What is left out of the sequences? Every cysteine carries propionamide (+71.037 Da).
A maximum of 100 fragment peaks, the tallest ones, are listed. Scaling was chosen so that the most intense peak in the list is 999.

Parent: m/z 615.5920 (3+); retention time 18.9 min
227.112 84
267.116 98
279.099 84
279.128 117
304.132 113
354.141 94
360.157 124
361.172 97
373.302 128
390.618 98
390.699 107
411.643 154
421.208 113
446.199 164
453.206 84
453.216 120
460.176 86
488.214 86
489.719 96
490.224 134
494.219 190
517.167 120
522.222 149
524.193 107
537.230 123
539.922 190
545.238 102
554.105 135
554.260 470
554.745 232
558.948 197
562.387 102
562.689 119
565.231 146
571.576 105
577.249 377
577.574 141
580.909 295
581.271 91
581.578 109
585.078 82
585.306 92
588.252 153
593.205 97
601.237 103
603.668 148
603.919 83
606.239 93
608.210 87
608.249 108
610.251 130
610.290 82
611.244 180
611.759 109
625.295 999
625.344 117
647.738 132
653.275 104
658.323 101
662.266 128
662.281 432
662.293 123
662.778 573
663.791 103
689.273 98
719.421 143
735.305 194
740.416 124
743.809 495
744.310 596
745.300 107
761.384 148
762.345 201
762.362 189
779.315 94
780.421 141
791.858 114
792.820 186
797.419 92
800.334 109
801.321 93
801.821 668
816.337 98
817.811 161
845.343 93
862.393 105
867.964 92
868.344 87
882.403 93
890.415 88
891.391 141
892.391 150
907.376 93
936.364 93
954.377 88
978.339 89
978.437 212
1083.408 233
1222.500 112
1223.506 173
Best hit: DKDYTDESEHATYDR (99%)
PTMs: none | Calculated monoisotopic mass: 1843.7497 Da | Precursor error: +2.4 ppm | Bond coverage: 11 of 14 | From protein: Anoctamin-3 (ANO3, Q9BYT9)
Labelled peaks: 625.295 is y5, 744.310 is y12++ isotope, 662.778 is y11++ isotope, 743.809 is y12++, 554.260 is y4, 662.281 is y11++, 577.249 is y14+++, 1083.408 is b9, 978.437 is y8, 762.345 is y6, 735.305 is y12-NH3++, 792.820 is y13-NH3++, 446.199 is y7++, 892.391 is y7 isotope, 522.222 is b4, 891.391 is y7, 537.230 is y4-NH3, 1222.500 is y10, 611.759 is y10++, 653.275 is y11-H2O++, 545.238 is y9-H2O++, 489.719 is y8++, 354.141 is int SEH, 606.239 is b5-NH3, 801.321 is y13++, 936.364 is b8-H2O, 954.377 is b8, 227.112 is y3++, 453.206 is y3

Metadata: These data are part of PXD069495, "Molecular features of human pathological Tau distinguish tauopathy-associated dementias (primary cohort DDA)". Derived from Homo sapiens. Sample details: material: cerebral cortex; clinical group: chronic traumatic encephalopathy; extract: sarkosyl-insoluble fraction. Proteins were subjected to digestion with trypsin. Run on timsTOF Pro.